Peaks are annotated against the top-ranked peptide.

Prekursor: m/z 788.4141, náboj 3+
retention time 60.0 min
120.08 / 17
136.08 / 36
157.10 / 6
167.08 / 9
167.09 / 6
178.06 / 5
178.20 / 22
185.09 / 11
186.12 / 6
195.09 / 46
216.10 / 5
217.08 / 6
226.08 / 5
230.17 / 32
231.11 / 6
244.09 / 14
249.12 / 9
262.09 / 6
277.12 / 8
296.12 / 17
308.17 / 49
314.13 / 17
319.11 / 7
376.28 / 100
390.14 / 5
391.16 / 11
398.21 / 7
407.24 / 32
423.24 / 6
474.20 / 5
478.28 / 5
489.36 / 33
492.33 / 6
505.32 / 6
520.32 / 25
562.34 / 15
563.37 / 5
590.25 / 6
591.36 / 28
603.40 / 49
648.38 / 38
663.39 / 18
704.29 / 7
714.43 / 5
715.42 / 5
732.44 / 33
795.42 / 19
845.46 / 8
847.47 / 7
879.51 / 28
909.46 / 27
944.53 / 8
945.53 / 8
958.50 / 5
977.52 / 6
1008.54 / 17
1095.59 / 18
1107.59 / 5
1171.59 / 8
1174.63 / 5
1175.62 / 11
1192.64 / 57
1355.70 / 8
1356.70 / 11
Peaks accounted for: y1 +K(+229.16) 376.28; y2 +I 489.36; y3 +N 603.40; y4 +E 732.44; y5 +F 879.51; y7 +SE 1095.59; y8 +P 1192.64; b2 +GH 195.09; b3 +I 308.17; b4 +V 407.24; b5 +L 520.32; b6 +A 591.36; b7 +G 648.38; b8 +M(+15.99) 795.42; b8++ 398.21; b9 +N 909.46; b10 +V 1008.54; b11 +Y 1171.59; y4-H2O 714.43; y4-NH3 715.42; y8-H2O 1174.63; y8-NH3 1175.62; b9-CH4SO 845.46; b10-CH4SO 944.53; b11-CH4SO 1107.59; a2 167.09; a5 492.33; a6 563.37; int. PS-CO 157.10; int. PS-H2O 167.08; int. PS 185.09; int. EN-CO 216.10; int. SE 217.08; int. EN-H2O 226.08; int. EN 244.09; int. EF-CO 249.12; int. M(+15.99)N 262.09; int. EF 277.12; int. PSE-H2O 296.12; int. PSE 314.13; int. GM(+15.99)N 319.11; int. AGM(+15.99)N 390.14; int. FEN 391.16; int. PSEFE 590.25; int. PSEFEN 704.29; F immonium 120.08; Y immonium 136.08; tag ion 230.17; b10-CH4SO isotope 945.53
Interpretation: GHIVLAGM(+15.99)NVYPSEFENIK(+229.16) (prob. 99%)
Formula: C104[13C]4H168N25[15N]O31S; Precursor mass error: +0.4 ppm; Matched intensity: 88%; Cleavages seen: 16 of 18; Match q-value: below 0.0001; Protein: Protein disulfide-isomerase A5 (Pdia5, Q921X9); Position in protein: 199-217; Order taken from the database: G1-H2, S13-E14

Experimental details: The sample derives from Mus musculus. Conditions of this sample: run type: fraction series; material: liver; genotype: Hlcs floxed; time: 24 h fasted; tmt mix: eGFP-injected control and iCre-injected Hlcs liver knockout; fraction: 14. The proteins underwent trypsin digestion. Instrument: Orbitrap Fusion Lumos (fragmentation by HCD).